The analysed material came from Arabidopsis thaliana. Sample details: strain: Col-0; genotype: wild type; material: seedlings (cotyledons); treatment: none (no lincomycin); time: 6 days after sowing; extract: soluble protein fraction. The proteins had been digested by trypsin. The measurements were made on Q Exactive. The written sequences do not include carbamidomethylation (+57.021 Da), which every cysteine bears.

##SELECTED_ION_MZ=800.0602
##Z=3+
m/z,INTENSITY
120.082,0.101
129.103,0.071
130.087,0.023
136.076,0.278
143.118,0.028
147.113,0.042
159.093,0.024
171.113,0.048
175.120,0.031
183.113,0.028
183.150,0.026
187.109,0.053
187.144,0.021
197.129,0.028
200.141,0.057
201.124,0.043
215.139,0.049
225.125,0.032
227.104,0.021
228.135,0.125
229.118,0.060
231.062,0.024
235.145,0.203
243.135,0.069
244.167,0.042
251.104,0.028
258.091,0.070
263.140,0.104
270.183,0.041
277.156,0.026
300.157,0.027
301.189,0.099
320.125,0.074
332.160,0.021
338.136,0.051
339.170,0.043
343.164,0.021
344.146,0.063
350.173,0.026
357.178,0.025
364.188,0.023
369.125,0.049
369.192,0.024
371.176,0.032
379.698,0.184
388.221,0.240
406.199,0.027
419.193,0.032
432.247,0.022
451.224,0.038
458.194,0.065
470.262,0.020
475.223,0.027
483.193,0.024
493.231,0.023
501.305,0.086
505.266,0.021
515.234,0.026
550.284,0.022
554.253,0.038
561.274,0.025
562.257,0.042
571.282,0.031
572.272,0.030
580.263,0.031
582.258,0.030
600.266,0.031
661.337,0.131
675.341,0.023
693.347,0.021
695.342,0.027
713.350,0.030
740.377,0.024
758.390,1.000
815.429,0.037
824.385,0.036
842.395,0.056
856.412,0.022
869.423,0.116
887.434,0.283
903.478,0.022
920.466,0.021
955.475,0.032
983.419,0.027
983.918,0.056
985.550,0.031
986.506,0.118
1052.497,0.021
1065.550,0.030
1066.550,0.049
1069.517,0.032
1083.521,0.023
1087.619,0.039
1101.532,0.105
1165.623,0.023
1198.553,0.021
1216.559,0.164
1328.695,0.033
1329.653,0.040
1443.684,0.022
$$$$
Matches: {"VYSSYLELNLDDVEPCISGPK": 0.99}
Molecular formula: C106H164N24O37S
Calculated monoisotopic mass: 2397.1410 Da
Error: +7.4 ppm
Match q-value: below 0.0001
Identified fragments:
129.103  y_1-H2O
130.087  y_1-NH3
136.076  imm(Y)
147.113  y_1
183.113  internal IS-H2O
200.141  internal LN-CO
201.124  internal IS
215.139  internal LE-CO
225.125  internal LE-H2O
227.104  internal EP
228.135  internal LN
229.118  internal LD
231.062  internal DD
235.145  a_2
243.135  internal LE
244.167  y_2
251.104  internal YS
258.091  internal PC
263.140  b_2
277.156  internal YL
301.189  y_3
320.125  internal YSS-H2O
332.160  b_3-H2O
338.136  internal YSS
339.170  internal ELN-H2O
343.164  internal NLD
344.146  internal LDD
350.173  b_3
357.178  internal ELN
364.188  internal SYL
371.176  internal PCI
379.698  y_7++
388.221  y_4
406.199  internal YLE
419.193  b_4-H2O
451.224  internal SSYL
458.194  internal NLDD
470.262  internal LELN
493.231  internal SYLE
501.305  y_5
515.234  internal PCISG
572.272  a_5
582.258  b_5-H2O
600.266  b_5
661.337  y_6
695.342  b_6-H2O
713.350  b_6
740.377  y_7-H2O
758.390  y_7
824.385  b_7-H2O
842.395  b_7
869.423  y_8-H2O
887.434  y_8
955.475  b_8
986.506  y_9
1052.497  b_9-NH3
1069.517  b_9
1083.521  y_10-H2O
1101.532  y_10
1198.553  y_11-H2O
1216.559  y_11
1329.653  y_12
1443.684  y_13